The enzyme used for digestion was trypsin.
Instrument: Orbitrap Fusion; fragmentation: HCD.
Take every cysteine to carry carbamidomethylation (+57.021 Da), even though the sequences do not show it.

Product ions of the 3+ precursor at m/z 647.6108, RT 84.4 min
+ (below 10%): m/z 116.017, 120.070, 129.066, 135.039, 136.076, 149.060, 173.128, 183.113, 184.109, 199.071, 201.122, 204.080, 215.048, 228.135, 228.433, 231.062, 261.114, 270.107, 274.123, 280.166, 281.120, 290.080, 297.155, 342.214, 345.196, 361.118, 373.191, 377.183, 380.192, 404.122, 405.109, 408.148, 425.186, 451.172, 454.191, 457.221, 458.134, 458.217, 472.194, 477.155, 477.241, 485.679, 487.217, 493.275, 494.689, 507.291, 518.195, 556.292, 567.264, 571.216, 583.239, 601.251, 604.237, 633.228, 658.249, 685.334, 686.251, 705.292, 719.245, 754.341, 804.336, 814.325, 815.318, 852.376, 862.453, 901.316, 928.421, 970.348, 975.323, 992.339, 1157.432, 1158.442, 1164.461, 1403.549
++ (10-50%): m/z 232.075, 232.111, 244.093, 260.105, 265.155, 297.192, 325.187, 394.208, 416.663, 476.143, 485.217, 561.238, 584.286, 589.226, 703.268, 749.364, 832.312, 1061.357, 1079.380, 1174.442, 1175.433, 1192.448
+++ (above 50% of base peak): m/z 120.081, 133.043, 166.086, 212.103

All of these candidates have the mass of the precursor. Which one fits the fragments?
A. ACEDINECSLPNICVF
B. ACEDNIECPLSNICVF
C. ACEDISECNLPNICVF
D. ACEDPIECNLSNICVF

A.

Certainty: secure, 99%
Peak annotations: imm F at 120.08, y1 at 166.09, internal-PN at 212.10, imm C(cam) at 133.04, internal-LPN at 325.19, b5 at 589.23, internal-PNIC at 485.22, b4 at 476.14, b2 at 232.08, y6 at 749.36, y2 at 265.16, b7 at 832.31, b6 at 703.27, internal-PNICV at 584.29, internal-CV at 260.11, internal-CV-CO at 232.11, b10-NH3 at 1175.43, b10 at 1192.45, b9-H2O at 1061.36, b10-H2O at 1174.44, internal-NE at 244.09, b9 at 1079.38, b3 at 361.12, internal-PN-CO at 184.11, internal-CED at 405.11, y3 at 425.19, internal-NEC at 404.12, a10 at 1164.46, internal-IC at 274.12, a2 at 204.08, internal-CE at 290.08, b12 at 1403.55, y7 at 862.45, internal-IN at 228.14, internal-ICV at 373.19, b8 at 992.34, b6-NH3 at 686.25, b4-H2O at 458.13, b5-H2O at 571.22, internal-SL-CO at 173.13, b8-NH3 at 975.32, internal-SL at 201.12, internal-SL-H2O at 183.11